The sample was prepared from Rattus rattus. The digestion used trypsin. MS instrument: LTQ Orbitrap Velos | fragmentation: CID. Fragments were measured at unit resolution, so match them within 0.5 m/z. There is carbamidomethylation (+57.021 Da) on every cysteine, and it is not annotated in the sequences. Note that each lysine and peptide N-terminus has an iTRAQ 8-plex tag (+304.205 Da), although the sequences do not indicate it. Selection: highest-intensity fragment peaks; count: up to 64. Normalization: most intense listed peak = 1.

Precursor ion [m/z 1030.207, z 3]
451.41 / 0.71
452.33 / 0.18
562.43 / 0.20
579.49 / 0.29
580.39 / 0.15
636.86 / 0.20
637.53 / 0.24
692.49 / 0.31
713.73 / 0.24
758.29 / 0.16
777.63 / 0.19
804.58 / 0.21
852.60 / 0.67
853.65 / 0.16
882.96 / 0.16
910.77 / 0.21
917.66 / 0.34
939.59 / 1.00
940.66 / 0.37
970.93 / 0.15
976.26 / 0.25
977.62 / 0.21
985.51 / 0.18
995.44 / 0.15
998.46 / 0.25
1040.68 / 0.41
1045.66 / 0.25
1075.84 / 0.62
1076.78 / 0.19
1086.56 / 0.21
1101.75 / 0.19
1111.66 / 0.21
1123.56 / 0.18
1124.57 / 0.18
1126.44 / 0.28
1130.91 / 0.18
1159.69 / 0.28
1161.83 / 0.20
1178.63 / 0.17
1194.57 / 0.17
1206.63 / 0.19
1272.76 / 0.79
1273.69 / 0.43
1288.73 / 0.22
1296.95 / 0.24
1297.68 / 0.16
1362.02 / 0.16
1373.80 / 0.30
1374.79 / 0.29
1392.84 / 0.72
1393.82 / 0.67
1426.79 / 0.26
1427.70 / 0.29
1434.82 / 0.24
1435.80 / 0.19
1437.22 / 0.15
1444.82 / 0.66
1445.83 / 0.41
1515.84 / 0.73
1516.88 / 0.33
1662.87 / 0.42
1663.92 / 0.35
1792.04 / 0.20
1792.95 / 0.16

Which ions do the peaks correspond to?
451.41 -> y1 +K, 579.49 -> y2 +Q, 692.49 -> y3 +L, 852.60 -> y4 +C, 939.59 -> y5 +S, 1040.68 -> y6 +T, 1297.68 -> y8 +EQ, 1426.79 -> y9 +E, 1086.56 -> y16++, 804.58 -> b4, 917.66 -> b5 +I, 1045.66 -> b6 +Q, 1159.69 -> b7 +N, 1272.76 -> b8 +I, 1373.80 -> b9 +T, 1444.82 -> b10 +A, 1515.84 -> b11 +A, 1662.87 -> b12 +F, 1792.04 -> b13 +E, 1075.84 -> b16++ +EQT, 562.43 -> y2-NH3, 452.33 -> y1 isotope, 580.39 -> y2 isotope, 853.65 -> y4 isotope, 940.66 -> y5 isotope, 1273.69 -> b8 isotope, 1374.79 -> b9 isotope, 1427.70 -> y9 isotope, 1445.83 -> b10 isotope, 1516.88 -> b11 isotope, 1663.92 -> b12 isotope, 1792.95 -> b13 isotope

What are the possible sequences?
LQEEIQNITAAFEEQTSCLQK 0.99

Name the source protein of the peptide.
GRIP and coiled-coil domain-containing protein 2 (Gcc2, D3ZZL9, Rattus norvegicus), residues 182 to 202.